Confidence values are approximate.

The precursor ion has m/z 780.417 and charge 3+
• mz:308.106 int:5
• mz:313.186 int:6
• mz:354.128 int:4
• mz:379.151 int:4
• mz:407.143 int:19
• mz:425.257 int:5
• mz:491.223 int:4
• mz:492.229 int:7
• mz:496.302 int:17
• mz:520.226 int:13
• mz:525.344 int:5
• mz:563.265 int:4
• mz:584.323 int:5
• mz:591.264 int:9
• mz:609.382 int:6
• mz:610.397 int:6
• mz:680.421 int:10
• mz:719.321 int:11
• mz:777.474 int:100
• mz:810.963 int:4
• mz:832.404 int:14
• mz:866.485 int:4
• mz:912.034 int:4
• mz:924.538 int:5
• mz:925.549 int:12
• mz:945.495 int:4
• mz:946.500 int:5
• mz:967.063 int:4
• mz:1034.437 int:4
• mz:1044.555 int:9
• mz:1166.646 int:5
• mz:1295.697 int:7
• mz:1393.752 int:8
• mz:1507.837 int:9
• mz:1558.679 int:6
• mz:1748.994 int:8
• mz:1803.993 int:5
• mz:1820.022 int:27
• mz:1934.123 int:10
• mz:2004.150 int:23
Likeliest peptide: C(cys)IALAQLLVEQNFPAIAIHR (0.85)
Elemental formula: C104H171N29O28S2
Monoisotopic mass: 2338.2290 Da
Bonds covered: 15 of 19
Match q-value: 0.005
Source protein: Spliceosome RNA helicase DDX39B (DDX39B, Q13838)
Protein positions: 300-319
Protein's organism: Homo sapiens
Neutral mass: 2338.229 Da
Residues whose order the peaks leave open: C1-I2, Q11-N12, I18-R20
Peaks accounted for: 308.106 (a2); 313.186 (internal LAQ); 379.151 (a3); 407.143 (b3); 425.257 (y3); 492.229 (a4); 496.302 (y4); 520.226 (b4); 563.265 (a5); 591.264 (b5); 609.382 (y5); 680.421 (y6); 719.321 (b6); 777.474 (y7); 810.963 (y14++); 832.404 (b7); 866.485 (y15-NH3++); 924.538 (y8); 945.495 (b8); 946.500 (b8 13C); 967.063 (y17++); 1044.555 (b9); 1166.646 (y10); 1295.697 (y11); 1507.837 (y13); 1748.994 (y15); 1820.022 (y16); 2004.150 (y18)

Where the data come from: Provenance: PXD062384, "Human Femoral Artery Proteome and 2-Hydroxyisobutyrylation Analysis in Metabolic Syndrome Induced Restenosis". Species of origin: Homo sapiens. The digest was prepared with trypsin. Recorded on timsTOF Pro. Fragment peaks have been charge-reduced to 1+ wherever their charge could be determined.